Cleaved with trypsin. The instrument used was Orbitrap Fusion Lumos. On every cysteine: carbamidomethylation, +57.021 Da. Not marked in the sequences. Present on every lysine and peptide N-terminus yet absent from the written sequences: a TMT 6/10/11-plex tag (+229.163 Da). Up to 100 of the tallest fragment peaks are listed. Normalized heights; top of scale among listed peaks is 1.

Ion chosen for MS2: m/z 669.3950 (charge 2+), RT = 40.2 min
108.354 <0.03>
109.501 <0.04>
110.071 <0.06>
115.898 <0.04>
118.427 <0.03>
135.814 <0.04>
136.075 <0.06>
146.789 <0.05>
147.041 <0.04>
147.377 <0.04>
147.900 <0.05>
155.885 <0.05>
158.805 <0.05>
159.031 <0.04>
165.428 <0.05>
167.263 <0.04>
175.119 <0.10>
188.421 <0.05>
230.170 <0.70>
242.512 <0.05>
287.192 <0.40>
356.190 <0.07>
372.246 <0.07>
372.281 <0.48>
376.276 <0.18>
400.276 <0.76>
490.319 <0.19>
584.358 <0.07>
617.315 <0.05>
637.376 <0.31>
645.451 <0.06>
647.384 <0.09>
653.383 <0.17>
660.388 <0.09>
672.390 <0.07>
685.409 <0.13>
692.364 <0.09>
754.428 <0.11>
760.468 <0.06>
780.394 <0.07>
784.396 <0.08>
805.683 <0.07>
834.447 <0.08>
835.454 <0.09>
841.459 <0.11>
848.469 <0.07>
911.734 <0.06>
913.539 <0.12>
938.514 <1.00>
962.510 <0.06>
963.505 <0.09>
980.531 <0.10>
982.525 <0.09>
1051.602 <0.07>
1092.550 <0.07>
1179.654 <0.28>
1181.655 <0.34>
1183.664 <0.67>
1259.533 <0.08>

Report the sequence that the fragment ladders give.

The neutral mass of the precursor (m/z 669.3950, 2+) is 1336.775 Da.

Beginning at water plus a proton (19.018), read the y ions from the C-terminus:
y1 376.276: +357.258 = K(+229.16)
y2 490.319: +114.043 = N
y3 653.383: +163.064 = Y
y4 754.428: +101.045 = T
y5 841.459: +87.031 = S
y6 938.514: +97.055 = P
y7 1051.602: +113.088 = L/I
Subtracting the last y ion from MH+: 286.18 = G with the terminal +229.16

b ladder, starting at 1.007 for a proton, read from the N-terminus:
b1 287.192: +286.185 = G with the terminal +229.16
b2 400.276: +113.084 = L/I
b4 584.358: +184.082 = possibly P + S
b5 685.409: +101.051 = T
b6 848.469: +163.060 = Y
b7 962.510: +114.041 = N
Remainder from the last b ion to MH+ minus water: 357.26 = K(+229.16)

Matched to GLPSTYNK, 1336.776 Da calc. Telling L from I takes more than these masses.

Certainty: very strong
Identified fragments: immonium Y 136.075 | intact tag 230.170 | b1 287.192 | a2 372.281 | y1 376.276 | b2 400.276 | y2 490.319 | b4 584.358 | y3 653.383 | parent-H2O 2+ 660.388 | b5 685.409 | y4 754.428 | y5 841.459 | b6 848.469 | y6 938.514 | b7 962.510 | y7 1051.602